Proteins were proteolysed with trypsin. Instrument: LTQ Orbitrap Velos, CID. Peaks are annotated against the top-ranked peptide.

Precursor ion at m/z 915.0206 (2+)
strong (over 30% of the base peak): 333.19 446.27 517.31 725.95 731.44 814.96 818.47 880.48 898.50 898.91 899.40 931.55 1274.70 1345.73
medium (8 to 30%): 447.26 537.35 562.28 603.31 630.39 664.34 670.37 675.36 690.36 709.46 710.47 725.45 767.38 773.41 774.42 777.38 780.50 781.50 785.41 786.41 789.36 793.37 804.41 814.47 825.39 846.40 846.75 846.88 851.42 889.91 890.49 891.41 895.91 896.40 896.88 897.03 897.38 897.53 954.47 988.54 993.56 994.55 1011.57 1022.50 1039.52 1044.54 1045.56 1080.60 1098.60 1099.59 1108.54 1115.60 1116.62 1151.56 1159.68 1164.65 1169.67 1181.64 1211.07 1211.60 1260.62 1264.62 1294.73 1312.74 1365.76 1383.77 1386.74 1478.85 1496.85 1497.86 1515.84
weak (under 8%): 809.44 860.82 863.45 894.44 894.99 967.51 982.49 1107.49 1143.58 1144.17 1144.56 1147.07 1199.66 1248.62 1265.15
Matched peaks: 818.47 y8, 517.31 y5, 931.55 y9, 1345.73 y13, 333.19 y3, 446.27 y4, 731.44 y7, 1274.70 y12, 898.50 b9, 880.48 b9-H2O, 814.96 y16^2+, 1011.57 b10, 1497.86 b15 isotope, 1496.85 b15, 993.56 b10-H2O, 630.39 y6, 1478.85 b15-H2O, 1159.68 y11, 1383.77 b14, 1294.73 b13-H2O, 1098.60 b11, 537.35 b6-H2O, 1181.64 b12-H2O, 1080.60 b11-H2O, 1365.76 b14-H2O, 1515.84 y15, 767.38 b8-H2O, 1312.74 b13, 785.41 b8, 670.37 b7, 1199.66 b12
Suggested sequence: LSLGLADDLLSTLALSAR [very high]
Modified residues: none
Calculated mass: 1828.0306 Da
Explained intensity: 48%
Cleavages seen: 13 of 17
Precursor neutral mass: 1828.027 Da